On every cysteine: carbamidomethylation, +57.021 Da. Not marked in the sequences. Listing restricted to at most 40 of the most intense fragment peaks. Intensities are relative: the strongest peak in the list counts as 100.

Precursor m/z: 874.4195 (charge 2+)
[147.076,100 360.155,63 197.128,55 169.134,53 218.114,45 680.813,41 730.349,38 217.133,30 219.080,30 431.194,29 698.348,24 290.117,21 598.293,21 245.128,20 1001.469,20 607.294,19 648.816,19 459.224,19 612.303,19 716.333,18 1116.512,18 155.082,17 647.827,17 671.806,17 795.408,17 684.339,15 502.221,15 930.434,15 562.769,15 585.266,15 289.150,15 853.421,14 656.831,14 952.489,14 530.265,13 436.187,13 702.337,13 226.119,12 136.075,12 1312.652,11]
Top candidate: VPFDAATLHTSTAM(ox)AAQ, secure, 99%
PTMs: oxidation on M14; Molecular formula: C75H118N20O26S; Monoisotopic mass: 1746.8247 Da; Bond coverage: 8 of 16; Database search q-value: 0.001; Precursor neutral mass: 1746.824 Da; Termini: one end was not made by the enzyme; Order not fixed by the main ion series: V1-P2, F3-D4, A6-H9, T10-A13
Peaks accounted for:
y1 147.076
y2 218.114
y3 289.150
y4 436.187
b2 197.128
b4 459.224
b5 530.265
b9 952.489
b13 1312.652
b13 2+ 656.831
b14 2+ 730.349
b7-H2O 684.339
b12-H2O 2+ 612.303
b13-H2O 2+ 647.827
a2 169.134
int. PF-CO 217.133
int. AM(ox) 219.080
int. PF 245.128
int. AM(ox)A 290.117
int. PFD 360.155
int. PFDA 431.194

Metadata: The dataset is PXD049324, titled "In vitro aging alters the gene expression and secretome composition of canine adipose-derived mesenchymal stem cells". Organism(s): Canis lupus familiaris. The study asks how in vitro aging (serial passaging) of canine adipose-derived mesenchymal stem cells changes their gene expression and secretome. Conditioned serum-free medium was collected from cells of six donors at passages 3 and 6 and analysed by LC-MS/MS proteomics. Sample conditions: strain: adipose-derived mesenchymal stem cells; material: secretome (conditioned culture medium); health: healthy donor; medium: serum-free DMEM low glucose, 48 h; extract: TCA/deoxycholate protein precipitation, trypsin digest. Cleaved with trypsin. Tandem mass spectra were obtained on Q Exactive Plus.